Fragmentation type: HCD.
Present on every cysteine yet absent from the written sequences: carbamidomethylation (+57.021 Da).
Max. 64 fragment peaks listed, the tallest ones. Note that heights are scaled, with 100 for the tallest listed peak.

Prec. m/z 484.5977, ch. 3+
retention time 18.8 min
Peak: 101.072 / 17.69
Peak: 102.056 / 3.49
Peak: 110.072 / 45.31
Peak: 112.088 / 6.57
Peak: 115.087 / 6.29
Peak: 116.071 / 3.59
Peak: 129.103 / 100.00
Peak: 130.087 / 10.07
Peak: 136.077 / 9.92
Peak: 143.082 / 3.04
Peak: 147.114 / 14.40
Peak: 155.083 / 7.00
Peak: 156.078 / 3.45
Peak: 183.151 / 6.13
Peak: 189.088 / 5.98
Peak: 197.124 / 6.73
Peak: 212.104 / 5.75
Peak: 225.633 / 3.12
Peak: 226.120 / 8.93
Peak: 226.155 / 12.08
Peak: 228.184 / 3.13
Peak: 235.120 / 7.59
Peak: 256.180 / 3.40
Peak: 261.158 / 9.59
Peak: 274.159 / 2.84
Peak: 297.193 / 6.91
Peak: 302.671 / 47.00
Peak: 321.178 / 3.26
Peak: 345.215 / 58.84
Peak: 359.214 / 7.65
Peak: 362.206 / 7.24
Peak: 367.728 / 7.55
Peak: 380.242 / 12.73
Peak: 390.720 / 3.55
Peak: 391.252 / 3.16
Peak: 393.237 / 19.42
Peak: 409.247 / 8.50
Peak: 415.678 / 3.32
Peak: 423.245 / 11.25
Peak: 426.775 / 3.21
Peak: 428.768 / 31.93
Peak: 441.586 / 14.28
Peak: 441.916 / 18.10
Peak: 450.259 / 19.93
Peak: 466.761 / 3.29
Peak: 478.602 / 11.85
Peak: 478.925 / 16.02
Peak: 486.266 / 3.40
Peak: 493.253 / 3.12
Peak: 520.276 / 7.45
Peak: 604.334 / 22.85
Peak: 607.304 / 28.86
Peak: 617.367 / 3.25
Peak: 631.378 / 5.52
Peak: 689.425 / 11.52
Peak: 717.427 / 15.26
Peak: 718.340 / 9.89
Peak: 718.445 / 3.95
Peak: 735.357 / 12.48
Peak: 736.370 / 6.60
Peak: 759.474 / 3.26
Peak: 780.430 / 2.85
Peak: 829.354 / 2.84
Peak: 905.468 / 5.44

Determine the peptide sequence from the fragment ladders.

The precursor's neutral mass is 1450.771 Da, given m/z 484.5977 and charge 3+.

y ladder from the C-terminus, baseline water + proton = 19.018:
y1 147.114: +128.096 = K
y2 261.158: +114.044 = N
y3 362.206: +101.048 = T
y5 520.276: +158.070 = perhaps A + S, or G + T (order unknown)
y6 607.304: +87.028 = S
y7 735.357: +128.053 = Q
y9 905.468: +170.111 = perhaps A + V, or G + L/I (order unknown)
Spacing between the final y ion and MH+: 546.31 = an open gap

From the N-terminus, the b series, with one proton (1.007) as its origin:
b2 256.180: +255.173 = perhaps R + V (order unknown)
b3 393.237: +137.057 = H
b4 450.259: +57.022 = G
b6 604.334: +154.075 = perhaps G + P (order unknown)
b7 717.427: +113.093 = L/I

Between the cleavages of b 450.259 and y 905.468, by the precursor mass: 97.06 = P
Between the cleavages of b 604.334 and y 905.468, by the precursor mass: 57.02 = G

The steps fix <gap 255.173>HGPGLQS<gap 158.070>TNK, where a mass stands for residues that they leave open. L = Leu or Ile.

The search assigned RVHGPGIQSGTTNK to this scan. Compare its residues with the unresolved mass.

RV weighs 255.170, for the gap of 255.173.
GT weighs 158.069, for the gap of 158.070.
Peptide mass: 1450.764 Da (calculated).

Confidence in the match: firm
Peaks accounted for:
  101.072 imm. Q
  110.072 imm. H
  112.088 imm. R-NH3
  129.103 y1-H2O
  130.087 y1-NH3
  147.114 y1
  155.083 int(GP)
  197.124 b3(2+)
  212.104 int(GPG)
  225.633 b4(2+)
  228.184 a2
  256.180 b2
  261.158 y2
  274.159 b5(2+)
  302.671 b6(2+)
  359.214 b7(2+)
  362.206 y3
  393.237 b3
  423.245 b8(2+)
  450.259 b4
  466.761 b9(2+)
  478.602 precursor-H2O(3+)
  478.925 precursor-NH3(3+)
  486.266 b10-H2O(2+)
  493.253 y10-NH3(2+)
  520.276 y5
  604.334 b6
  607.304 y6
  689.425 a7
  717.427 b7
  718.340 y7-NH3
  735.357 y7
  905.468 y9